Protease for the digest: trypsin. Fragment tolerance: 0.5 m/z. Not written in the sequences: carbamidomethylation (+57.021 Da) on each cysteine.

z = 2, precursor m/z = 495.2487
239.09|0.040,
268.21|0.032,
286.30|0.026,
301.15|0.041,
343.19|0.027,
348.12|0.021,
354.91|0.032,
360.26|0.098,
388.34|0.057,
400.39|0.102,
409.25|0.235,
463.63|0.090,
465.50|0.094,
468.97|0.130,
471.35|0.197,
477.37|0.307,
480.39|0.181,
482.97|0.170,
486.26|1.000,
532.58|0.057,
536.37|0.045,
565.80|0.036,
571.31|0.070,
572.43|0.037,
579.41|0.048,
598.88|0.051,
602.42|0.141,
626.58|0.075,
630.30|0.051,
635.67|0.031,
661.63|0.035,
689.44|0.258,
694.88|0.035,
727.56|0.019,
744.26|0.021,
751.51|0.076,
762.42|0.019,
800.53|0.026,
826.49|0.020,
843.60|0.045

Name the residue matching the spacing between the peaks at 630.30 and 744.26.
Delta = 113.96; match: asparagine (N) (residue mass 114.04).

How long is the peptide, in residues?
Peptide length = 9 residues.

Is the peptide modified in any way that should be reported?
Modifications to report: none.

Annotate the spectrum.
360.26 y3 +NVK, 602.42 y5 +LE, 689.44 y6 +S, 409.25 y7^2 +Q, 301.15 b3 +GDQ, 388.34 b4 +S, 630.30 b6 +LE, 744.26 b7 +N, 343.19 y3-17, 471.35 y4-18, 800.53 y7-17, 400.39 y7-18^2, 826.49 b8-17, 486.26 prec-18^2

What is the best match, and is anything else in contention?
GDQSLENVK, very high, 99%

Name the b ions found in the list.
b3, b4, b6 and b7.

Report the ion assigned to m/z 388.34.
What appears at m/z 388.34 is b4, namely the first 4 residues (GDQS), charge 1+.

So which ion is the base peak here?
That peak, m/z 486.26, is prec-18^2: the whole peptide after loss of water.

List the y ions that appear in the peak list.
y3, y5, y6 and y7.